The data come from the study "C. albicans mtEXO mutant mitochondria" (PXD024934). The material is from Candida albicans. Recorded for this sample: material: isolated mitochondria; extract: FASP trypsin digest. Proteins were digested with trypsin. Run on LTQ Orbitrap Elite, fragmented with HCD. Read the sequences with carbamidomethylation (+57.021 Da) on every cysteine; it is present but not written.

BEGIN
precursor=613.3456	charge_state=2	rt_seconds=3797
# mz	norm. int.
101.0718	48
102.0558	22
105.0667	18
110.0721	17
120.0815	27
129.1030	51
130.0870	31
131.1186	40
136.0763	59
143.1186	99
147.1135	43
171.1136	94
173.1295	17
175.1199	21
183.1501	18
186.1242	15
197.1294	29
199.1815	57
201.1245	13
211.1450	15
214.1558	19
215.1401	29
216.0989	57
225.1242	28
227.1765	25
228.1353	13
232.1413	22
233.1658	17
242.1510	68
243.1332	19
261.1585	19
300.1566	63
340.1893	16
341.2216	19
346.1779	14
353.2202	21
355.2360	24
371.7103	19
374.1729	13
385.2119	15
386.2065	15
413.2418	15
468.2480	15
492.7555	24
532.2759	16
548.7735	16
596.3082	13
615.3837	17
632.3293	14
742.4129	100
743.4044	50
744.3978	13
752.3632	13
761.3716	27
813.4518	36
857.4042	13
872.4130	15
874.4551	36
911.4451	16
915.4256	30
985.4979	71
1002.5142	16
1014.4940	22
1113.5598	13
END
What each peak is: immonium Q at 101.0718 | immonium E at 102.0558 | y1-H2O at 129.1030 | y1-NH3 at 130.0870 | a2 at 143.1186 | y1 at 147.1135 | b2 at 171.1136 | b3 at 300.1566 | int. PLE at 340.1893 | y6(2+) at 371.7103 | y3-NH3 at 386.2065 | b4 at 413.2418 | int. PLEQ at 468.2480 | y4 at 532.2759 | int. PLEQQ at 596.3082 | y6 at 742.4129 | y7 at 813.4518
First choice: AVELAPLEQQK
ID confidence: firm, 99%
Could also be: n/a
Modified residues: none
Precursor error: +4.3 ppm
Cleavages seen: 6 of 10
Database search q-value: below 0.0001
Organism: Candida albicans